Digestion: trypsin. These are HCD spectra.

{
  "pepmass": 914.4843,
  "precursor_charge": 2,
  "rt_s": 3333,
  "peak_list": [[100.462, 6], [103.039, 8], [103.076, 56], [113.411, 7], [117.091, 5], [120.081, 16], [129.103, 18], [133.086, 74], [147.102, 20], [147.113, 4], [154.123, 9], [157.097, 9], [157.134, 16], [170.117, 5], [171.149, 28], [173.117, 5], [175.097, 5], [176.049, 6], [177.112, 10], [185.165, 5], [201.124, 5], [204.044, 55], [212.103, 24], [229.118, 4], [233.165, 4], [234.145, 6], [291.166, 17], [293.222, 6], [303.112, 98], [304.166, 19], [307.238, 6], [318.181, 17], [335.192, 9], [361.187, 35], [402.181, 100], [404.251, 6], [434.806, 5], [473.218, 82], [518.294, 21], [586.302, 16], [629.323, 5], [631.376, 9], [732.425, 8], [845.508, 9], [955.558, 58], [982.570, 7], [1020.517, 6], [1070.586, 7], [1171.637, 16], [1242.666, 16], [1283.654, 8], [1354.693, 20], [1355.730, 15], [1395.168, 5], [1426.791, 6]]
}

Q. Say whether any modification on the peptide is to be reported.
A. The answer is yes: carbamylation on the N-terminus and carbamidomethylation on C1.

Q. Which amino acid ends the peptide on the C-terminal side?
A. Lysine, i.e. K.

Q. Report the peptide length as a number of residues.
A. 17 residues long.

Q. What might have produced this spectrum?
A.
1) [Carbamyl]-C[Carbamidomethyl]VVALATDPNILNLSGK (90%)

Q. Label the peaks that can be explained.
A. {"129.103": "y1-H2O", "147.113": "y1", "176.049": "a1", "201.124": "internal LS", "204.044": "b1", "212.103": "internal PN", "291.166": "y3", "303.112": "b2", "402.181": "b3", "404.251": "y4", "473.218": "b4", "518.294": "y5", "586.302": "b5", "631.376": "y6", "955.558": "y9", "1070.586": "y10", "1171.637": "y11", "1242.666": "y12", "1426.791": "y14"}

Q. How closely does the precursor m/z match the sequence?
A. A theoretical m/z of 914.4853 puts the error at -1.1 ppm.